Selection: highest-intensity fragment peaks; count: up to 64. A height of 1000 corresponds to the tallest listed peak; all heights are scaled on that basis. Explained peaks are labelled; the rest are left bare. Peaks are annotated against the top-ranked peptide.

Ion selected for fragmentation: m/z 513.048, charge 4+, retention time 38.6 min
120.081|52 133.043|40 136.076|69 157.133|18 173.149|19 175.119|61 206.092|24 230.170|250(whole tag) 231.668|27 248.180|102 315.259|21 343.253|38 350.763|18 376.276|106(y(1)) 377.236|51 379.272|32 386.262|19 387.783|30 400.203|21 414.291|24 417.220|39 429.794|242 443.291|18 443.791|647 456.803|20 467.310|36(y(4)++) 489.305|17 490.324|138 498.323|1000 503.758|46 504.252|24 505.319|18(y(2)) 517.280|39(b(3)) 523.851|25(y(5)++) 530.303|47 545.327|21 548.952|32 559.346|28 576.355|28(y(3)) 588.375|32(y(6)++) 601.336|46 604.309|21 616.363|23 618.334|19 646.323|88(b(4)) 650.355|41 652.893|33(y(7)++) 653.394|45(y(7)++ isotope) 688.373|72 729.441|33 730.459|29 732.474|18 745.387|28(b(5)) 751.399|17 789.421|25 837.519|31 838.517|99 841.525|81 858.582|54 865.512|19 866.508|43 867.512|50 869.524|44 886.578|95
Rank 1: [TMT6plex]-SAEEVEEIK[TMT6plex]AEK[TMT6plex] (fairly high)
Mods: a TMT 6/10/11-plex tag on the N-terminus, a TMT 6/10/11-plex tag on K9 and a TMT 6/10/11-plex tag on K12
Formula: C81[13C]12H156N17[15N]3O30
Theoretical neutral mass: 2048.1610 Da
Taxon: Homo sapiens
Measured neutral mass: 2048.163 Da
Stretches of unproven order: S1-E3

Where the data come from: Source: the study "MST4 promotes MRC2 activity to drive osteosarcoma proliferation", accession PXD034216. Species: Homo sapiens. Experimental condition: strain: SaOS-2; material: osteosarcoma cells; tmt mix: MST4 overexpression and empty vector control, three replicates each. Protein cleavage by trypsin. Recorded with HCD fragmentation (instrument: Orbitrap Fusion).